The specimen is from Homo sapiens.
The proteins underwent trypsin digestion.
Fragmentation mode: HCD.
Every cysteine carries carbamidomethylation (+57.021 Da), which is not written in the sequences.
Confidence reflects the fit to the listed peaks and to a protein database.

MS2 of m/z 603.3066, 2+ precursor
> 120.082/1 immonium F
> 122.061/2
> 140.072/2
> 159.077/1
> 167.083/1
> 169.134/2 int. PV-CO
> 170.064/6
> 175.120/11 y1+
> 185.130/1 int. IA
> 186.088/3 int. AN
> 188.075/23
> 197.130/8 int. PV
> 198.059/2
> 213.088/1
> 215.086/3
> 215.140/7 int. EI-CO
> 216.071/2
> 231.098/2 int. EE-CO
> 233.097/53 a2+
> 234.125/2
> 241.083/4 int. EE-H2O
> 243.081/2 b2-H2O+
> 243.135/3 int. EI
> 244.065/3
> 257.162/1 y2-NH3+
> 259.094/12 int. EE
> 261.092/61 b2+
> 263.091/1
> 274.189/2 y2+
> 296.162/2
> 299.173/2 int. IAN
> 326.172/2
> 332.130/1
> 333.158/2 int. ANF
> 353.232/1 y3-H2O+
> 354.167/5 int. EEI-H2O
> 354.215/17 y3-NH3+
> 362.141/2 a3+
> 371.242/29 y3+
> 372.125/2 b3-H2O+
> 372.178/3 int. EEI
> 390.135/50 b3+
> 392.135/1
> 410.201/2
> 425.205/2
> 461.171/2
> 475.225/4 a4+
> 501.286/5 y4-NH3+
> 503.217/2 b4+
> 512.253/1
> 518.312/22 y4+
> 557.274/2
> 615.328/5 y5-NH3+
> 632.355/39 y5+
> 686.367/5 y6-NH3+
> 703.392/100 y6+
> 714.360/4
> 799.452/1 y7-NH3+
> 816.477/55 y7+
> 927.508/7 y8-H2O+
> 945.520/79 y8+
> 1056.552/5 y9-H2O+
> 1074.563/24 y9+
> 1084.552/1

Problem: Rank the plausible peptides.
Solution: MEEIANFPVR
ID confidence: high
Alternatives: none

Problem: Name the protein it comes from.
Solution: Sulfotransferase 4A1 (SULT4A1, Q9BR01), residues 35 to 44.

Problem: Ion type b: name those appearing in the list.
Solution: b2, b3 and b4.

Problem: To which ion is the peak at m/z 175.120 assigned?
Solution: The peak at m/z 175.120 comes from y1+, that is, the last residue (R), charge 1+.

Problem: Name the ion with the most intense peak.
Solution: The peak at m/z 703.392 is the ion y6+, which here means the last 6 residues (ANFPVR), charge 1+.